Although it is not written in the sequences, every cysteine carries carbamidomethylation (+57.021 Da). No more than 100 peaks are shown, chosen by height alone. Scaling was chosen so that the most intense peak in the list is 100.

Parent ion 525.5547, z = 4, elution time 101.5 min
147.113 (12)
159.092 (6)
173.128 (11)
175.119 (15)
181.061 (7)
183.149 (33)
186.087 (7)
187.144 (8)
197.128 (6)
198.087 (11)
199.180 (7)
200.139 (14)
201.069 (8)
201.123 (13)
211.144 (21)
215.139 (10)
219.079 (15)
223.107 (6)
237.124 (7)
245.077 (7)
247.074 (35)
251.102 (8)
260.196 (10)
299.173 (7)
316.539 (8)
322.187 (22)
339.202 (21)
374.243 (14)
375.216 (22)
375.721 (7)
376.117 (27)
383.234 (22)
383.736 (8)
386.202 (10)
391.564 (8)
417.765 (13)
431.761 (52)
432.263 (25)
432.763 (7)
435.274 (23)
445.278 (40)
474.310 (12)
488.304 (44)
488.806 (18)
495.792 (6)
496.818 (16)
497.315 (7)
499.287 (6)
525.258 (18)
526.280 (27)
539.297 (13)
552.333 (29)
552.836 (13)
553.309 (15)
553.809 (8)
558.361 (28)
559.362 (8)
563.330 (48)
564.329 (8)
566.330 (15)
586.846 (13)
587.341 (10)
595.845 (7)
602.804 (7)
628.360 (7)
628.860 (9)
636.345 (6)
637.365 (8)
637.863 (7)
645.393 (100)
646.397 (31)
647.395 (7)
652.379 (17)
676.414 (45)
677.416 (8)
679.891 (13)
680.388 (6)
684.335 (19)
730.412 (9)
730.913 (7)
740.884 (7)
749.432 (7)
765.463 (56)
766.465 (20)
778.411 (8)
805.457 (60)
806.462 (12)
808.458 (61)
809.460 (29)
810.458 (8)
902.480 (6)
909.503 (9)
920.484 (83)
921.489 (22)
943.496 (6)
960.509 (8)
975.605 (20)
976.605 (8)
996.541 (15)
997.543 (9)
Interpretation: AKTTHLLPIQSTYSLANIK (confident)
Monoisotopic mass: 2098.1786 Da
Error: +5.3 ppm
Matched intensity: 53%
Backbone bonds with an ion: 15 of 18
Protein match: NK-tumor recognition protein (NKTR, P30414)
Organism: Homo sapiens
Measured neutral mass: 2098.190 Da
Residues whose order the peaks leave open: A1-K2, T3-H5
Peak annotations: 645.39 [y(6)+] | 808.46 [y(7)+] | 765.46 [b(7)+] | 431.76 [b(8)++] | 488.30 [b(9)++] | 445.28 [y(4)+] | 183.15 [int(LP-CO)] | 646.40 [y(6)+ isotope] | 552.33 [b(10)++] | 809.46 [y(7)+ isotope] | 558.36 [y(5)+] | 432.26 [b(8)++ isotope] | 383.23 [b(7)++] | 339.20 [int(PIQ)] | 211.14 [int(LP)] | 975.61 [b(9)+] | 766.47 [b(7)+ isotope] | 488.81 [b(9)++ isotope] | 652.38 [b(6)+] | 996.54 [y(9)+] | 200.14 [b(2)+] | 374.24 [y(3)+] | 586.85 [b(11)-H2O++] | 201.12 [int(SL)] | 552.84 [b(10)++ isotope] | 539.30 [b(5)+] | 147.11 [y(1)+] | 173.13 [int(SL-CO)] | 386.20 [int(SLAN)] | 260.20 [y(2)+] | 997.54 [y(9)+ isotope] | 909.50 [y(8)+] | 383.74 [b(7)++ isotope] | 810.46 [y(7)+ 2nd isotope] | 559.36 [y(5)+ isotope] | 251.10 [int(YS)] | 976.61 [b(9)+ isotope] | 637.37 [b(12)-H2O++] | 637.86 [b(12)-H2O++ isotope] | 299.17 [int(LAN)] | 595.85 [b(11)++] | 186.09 [int(AN)] | 432.76 [b(8)++ 2nd isotope] | 628.36 [y(6)-NH3+] | 647.40 [y(6)+ 2nd isotope] | 223.11 [int(YS-CO)]

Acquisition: Sample origin: Homo sapiens. The sample: strain: HEK293T; material: cells. Digestion enzyme: trypsin. Precursors were fragmented using HCD.